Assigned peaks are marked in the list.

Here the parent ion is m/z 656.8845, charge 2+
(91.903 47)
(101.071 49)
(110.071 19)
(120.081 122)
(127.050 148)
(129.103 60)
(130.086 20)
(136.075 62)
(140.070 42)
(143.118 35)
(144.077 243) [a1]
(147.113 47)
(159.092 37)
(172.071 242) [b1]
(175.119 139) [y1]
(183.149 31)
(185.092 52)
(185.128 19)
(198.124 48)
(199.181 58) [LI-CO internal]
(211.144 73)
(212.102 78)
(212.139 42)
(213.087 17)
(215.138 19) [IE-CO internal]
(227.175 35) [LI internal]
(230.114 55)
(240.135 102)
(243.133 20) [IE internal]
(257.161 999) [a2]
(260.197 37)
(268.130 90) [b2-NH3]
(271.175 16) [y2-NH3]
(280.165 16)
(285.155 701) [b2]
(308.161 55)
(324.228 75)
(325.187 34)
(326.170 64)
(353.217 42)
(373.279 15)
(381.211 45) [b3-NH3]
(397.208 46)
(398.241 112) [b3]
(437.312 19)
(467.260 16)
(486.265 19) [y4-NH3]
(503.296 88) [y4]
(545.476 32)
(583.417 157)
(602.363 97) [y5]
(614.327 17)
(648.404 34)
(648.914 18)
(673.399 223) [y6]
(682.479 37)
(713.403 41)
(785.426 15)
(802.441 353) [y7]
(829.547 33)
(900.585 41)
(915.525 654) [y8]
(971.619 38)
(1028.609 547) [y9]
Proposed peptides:
- [Carbamidomethyl]-NLIIEAVTNLR (0.85)
- something unlisted (0.15)
Elemental formula: C57H101N17O18; Calculated mass: 1311.7510 Da; Mass error: +2.6 ppm; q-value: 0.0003; Protein: General transcription factor 3C polypeptide 1 (GTF3C1, Q12789); Species: Homo sapiens; Measured neutral mass: 1311.754 Da

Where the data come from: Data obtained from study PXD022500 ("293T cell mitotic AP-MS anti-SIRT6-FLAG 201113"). Organism(s): Homo sapiens. Conditions of this sample: strain: HEK293T; material: cells; treatment: paclitaxel (mitotic arrest); time: mitosis; medium: DMEM with 10% fetal bovine serum; extract: anti-FLAG immunoprecipitation, in-gel digest. Digested with trypsin. Note that the data were acquired on Q Exactive HF with HCD fragmentation.